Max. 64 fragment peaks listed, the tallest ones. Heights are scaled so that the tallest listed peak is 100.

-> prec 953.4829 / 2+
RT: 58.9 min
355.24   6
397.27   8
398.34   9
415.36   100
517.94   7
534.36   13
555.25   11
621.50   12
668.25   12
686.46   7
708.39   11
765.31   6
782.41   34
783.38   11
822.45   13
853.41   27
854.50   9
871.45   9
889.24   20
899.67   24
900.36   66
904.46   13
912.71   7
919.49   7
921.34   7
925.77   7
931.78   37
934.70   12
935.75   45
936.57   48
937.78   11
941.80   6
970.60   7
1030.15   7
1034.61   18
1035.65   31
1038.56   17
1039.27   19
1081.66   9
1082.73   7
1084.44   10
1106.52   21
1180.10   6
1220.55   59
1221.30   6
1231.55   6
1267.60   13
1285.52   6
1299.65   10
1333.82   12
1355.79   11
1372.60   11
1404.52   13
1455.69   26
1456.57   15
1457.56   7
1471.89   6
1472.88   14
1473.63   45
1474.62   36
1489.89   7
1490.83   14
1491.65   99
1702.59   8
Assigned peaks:
534.36	y5
621.50	y6 +S
708.39	y7 +S
822.45	y8 +N
936.57	y9 +N
1035.65	y10 +V
1106.52	y11 +A
1220.55	y12 +N
1333.82	y13 +I
1404.52	y14 +A
889.24	y18++
686.46	b7
871.45	b9 +NA
970.60	b10 +V
1084.44	b11 +N
1285.52	b13 +NS
1372.60	b14 +S
919.49	y9-NH3
355.24	b4-H2O
555.25	b6-H2O
668.25	b7-H2O
782.41	b8-H2O
853.41	b9-H2O
1267.60	b13-H2O
854.50	b9-H2O M+1
Top hit: EGSVEAINAVNNSSLPNGK[+6.0201], 98%
Theoretical neutral mass: 1904.9535 Da
Error: -1.2 ppm
Intensity explained: 36%
Cleavages seen: 11 of 18
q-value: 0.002
Taxon: Saccharomyces cerevisiae
Measured neutral mass: 1904.951 Da
Order not shown by the fragments: G2-E5, L15-K19

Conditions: In terms of species, the sample is from Saccharomyces cerevisiae. Recorded for this sample: material: mother cells; treatment: alpha-factor synchronization; time: one cell cycle after G1 release; fraction: fraction 3. Proteins were proteolysed with trypsin. MS/MS acquired on LTQ Orbitrap. Fragments were measured at unit resolution, so match them within 0.5 m/z.